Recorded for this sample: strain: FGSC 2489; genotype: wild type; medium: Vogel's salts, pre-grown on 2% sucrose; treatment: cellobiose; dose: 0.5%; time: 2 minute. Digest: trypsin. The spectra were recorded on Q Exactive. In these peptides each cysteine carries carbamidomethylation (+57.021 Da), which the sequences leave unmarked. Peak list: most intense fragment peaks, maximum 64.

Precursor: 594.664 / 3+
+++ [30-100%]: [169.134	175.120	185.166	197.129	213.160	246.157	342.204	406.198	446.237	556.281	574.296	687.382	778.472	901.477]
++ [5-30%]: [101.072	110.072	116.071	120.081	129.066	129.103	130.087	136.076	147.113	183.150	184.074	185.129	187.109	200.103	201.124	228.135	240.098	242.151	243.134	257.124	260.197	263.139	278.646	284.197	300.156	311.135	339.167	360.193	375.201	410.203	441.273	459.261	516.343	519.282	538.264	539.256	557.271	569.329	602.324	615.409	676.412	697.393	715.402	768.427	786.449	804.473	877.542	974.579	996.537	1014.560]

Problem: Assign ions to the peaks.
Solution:
- 175.120: y1 +R
- 246.157: y2 +A
- 375.201: y3 +E
- 446.237: y4 +A
- 574.296: y5 +Q
- 687.382: y6 +I
- 786.449: y7 +V
- 901.477: y8 +D
- 1014.560: y9 +L
- 213.160: b2 +VL
- 342.204: b3 +E
- 441.273: b4 +V
- 569.329: b5 +Q
- 697.393: b6 +Q
- 768.427: b7 +A
- 996.537: b9 +LD
- 556.281: y5-H2O
- 557.271: y5-NH3
- 278.646: y5-H2O^2
- 185.166: a2
- 185.129: AL internal
- 200.103: QA internal
- 228.135: VQ internal
- 242.151: IQ internal
- 243.134: LE internal
- 257.124: QQ internal
- 300.156: ALD internal
- 101.072: Q immonium

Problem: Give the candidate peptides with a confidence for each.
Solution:
- VLEVQQALDVIQAEAR, 99%